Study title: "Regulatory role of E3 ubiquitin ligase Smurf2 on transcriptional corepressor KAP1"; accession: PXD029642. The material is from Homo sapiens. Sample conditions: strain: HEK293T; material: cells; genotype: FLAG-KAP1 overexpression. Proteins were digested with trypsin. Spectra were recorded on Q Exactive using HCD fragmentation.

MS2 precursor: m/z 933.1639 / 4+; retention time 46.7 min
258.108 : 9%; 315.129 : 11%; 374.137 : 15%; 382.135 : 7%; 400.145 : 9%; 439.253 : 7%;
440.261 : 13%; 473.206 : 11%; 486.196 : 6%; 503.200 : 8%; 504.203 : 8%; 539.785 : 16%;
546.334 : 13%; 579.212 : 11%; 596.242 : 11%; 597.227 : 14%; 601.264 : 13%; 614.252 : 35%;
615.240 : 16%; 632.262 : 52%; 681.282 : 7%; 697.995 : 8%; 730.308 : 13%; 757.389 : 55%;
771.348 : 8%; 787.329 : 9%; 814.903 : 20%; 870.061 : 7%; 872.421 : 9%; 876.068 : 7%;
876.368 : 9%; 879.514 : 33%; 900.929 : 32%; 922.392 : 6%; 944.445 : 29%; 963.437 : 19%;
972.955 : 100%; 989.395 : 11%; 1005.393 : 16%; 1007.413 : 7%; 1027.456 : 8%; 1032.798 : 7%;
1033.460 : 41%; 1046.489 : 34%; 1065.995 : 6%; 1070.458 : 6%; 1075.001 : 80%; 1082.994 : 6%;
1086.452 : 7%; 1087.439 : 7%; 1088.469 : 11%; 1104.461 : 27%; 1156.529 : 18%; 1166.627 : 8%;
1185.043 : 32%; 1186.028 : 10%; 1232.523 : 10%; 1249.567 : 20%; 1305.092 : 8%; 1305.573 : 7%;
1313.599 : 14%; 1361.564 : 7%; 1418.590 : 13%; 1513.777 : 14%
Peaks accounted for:
| m/z | ion |
|---|---|
| 258.108 | QE internal |
| 315.129 | QEG internal |
| 374.137 | PM(ox)E internal |
| 400.145 | b5-NH3 |
| 440.261 | y8^2+ |
| 473.206 | PM(ox)EV internal |
| 486.196 | b6-H2O |
| 504.203 | b6 |
| 546.334 | y5 |
| 601.264 | PM(ox)EVQ internal |
| 614.252 | b7-H2O |
| 615.240 | b7-NH3 |
| 632.262 | b7 |
| 697.995 | y20^3+ |
| 730.308 | PM(ox)EVQE internal |
| 757.389 | y14^2+ |
| 771.348 | y22^3+ |
| 814.903 | y15^2+ |
| 872.421 | y16^2+ |
| 876.068 | y25^3+ |
| 879.514 | y8 |
| 900.929 | y17^2+ |
| 944.445 | y18^2+ |
| 972.955 | y19^2+ |
| 1005.393 | b10 |
| 1033.460 | y29^3+ |
| 1046.489 | y20^2+ |
| 1065.995 | y21-H2O^2+ |
| 1075.001 | y21^2+ |
| 1086.452 | b11-H2O |
| 1087.439 | b11-NH3 |
| 1104.461 | b11 |
| 1156.529 | y22^2+ |
| 1166.627 | y11 |
| 1185.043 | y23^2+ |
| 1232.523 | b12 |
| 1249.567 | y24^2+ |
| 1305.092 | y25-NH3^2+ |
| 1313.599 | y25^2+ |
| 1361.564 | b13 |
| 1418.590 | b14 |
| 1513.777 | y14 |
Candidate: QGSGSSQPM(ox)EVQEGYGFGSGDDPYSSAEPHVSGVKR
Estimated confidence: 99%
Error: -0.5 ppm | Bond coverage: 18 of 35 | Protein match: Transcription intermediary factor 1-beta (TRIM28, Q13263) | Protein positions: 435-470 | Protein's organism: Homo sapiens | Stretches of unproven order: Q1-S6, P8-E10, P23-S25, S26-E28, P29-V31, S32-R36